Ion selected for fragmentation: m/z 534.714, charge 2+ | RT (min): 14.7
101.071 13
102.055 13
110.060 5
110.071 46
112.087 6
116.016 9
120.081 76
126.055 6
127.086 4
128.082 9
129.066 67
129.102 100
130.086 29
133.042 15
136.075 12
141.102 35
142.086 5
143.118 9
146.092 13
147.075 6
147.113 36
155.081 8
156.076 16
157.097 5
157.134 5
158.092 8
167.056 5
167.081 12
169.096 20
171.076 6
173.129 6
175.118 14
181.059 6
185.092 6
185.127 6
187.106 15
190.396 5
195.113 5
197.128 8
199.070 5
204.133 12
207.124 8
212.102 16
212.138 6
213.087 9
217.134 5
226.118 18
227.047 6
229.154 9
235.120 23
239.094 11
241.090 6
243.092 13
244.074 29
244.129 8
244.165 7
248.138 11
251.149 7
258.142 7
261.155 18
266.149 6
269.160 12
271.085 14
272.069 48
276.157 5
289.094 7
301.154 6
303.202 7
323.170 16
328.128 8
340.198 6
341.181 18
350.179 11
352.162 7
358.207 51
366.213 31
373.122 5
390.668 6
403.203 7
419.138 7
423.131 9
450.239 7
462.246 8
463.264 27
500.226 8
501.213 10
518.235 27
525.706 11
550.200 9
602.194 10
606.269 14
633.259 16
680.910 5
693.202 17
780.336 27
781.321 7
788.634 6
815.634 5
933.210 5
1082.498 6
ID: QC[Carbamidomethyl]FDC[Carbamidomethyl]PNK
Confidence: very high, 99%
Calculated monoisotopic mass: 1067.4165 Da
Intensity explained: 41%
Neutral mass: 1067.413 Da
Order taken from the database: Q1-C2
Annotated peaks: y1 = 147.113; y2 = 261.155; y3 = 358.207; y4 = 518.235; y5 = 633.259; y6 = 780.336; y6++ = 390.668; b2 = 289.094; y1-H2O = 129.102; y1-NH3 = 130.086; y2-NH3 = 244.129; y3-H2O = 340.198; y3-NH3 = 341.181; y4-H2O = 500.226; y4-NH3 = 501.213; b2-H2O = 271.085; b2-NH3 = 272.069; b3-NH3 = 419.138; b5-H2O = 693.202; a1 = 101.071; precursor-H2O++ = 525.706; int. C[Carbamidomethyl]FD = 423.131; Imm-F = 120.081; Imm-C(cam) = 133.042

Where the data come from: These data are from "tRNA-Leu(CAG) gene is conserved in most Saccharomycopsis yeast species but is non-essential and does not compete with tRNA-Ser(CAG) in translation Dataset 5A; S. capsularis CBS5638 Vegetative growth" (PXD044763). Species of origin: Saccharomycopsis capsularis. Conditions of this sample: strain: CBS5638; material: cells; time: 3 days (vegetative growth); medium: YPD agar. Protein digestion was performed with trypsin. The peptide ions were fragmented by HCD; the mass spectrometer was Q Exactive.